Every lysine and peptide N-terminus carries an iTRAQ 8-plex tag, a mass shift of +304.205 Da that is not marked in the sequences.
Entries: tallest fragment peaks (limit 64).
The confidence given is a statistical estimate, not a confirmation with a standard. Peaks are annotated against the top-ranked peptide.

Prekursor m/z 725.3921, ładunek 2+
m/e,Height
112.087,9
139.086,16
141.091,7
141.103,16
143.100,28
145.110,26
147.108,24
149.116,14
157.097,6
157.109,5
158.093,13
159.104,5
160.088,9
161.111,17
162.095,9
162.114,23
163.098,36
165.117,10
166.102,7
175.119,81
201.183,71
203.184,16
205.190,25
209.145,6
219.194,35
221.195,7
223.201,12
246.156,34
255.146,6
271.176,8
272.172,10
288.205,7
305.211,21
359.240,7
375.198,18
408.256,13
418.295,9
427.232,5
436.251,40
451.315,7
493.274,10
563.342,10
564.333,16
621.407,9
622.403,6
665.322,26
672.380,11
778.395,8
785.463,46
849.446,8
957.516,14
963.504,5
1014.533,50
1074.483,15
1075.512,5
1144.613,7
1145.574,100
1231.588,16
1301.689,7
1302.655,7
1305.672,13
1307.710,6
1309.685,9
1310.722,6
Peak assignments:
- 175.119: y1
- 288.205: y2
- 359.240: y3
- 672.380: y6
- 785.463: y7
- 957.516: y9
- 1014.533: y10
- 436.251: b1
- 493.274: b2
- 665.322: b4
- 778.395: b5
- 849.446: b6
- 157.109: y1-18
- 158.093: y1-17
- 271.176: y2-17
- 408.256: a1
- 427.232: int IANQ
- 112.087: immonium R-17
- 305.211: tag ion
Sequence: MGGDIANQALR
Est. probability: 99%
PTMs: only the fixed ones | Calculated mass: 1448.7713 Da | Precursor error: -1.1 ppm | Share of listed intensity explained: 34% | Bonds covered: 8 of 10 | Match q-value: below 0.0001 | Source protein: Proliferation-associated 2G4, a (A0A3Q1F8X3) | Protein positions: 21-31 | Species: Acanthochromis polyacanthus | Observed mass: 1448.770 Da

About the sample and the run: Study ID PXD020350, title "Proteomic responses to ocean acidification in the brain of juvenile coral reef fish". organism=Acanthochromis polyacanthus. Sample conditions: material: whole brain; time: juvenile, 5 weeks old; extract: protein, tryptic peptides, SCX fractionated; mixed channels: control and elevated CO2 (short-term, long-term, inter-generational) for sensitive and tolerant parental phenotypes. Cleaved with trypsin. Run on Q Exactive HF.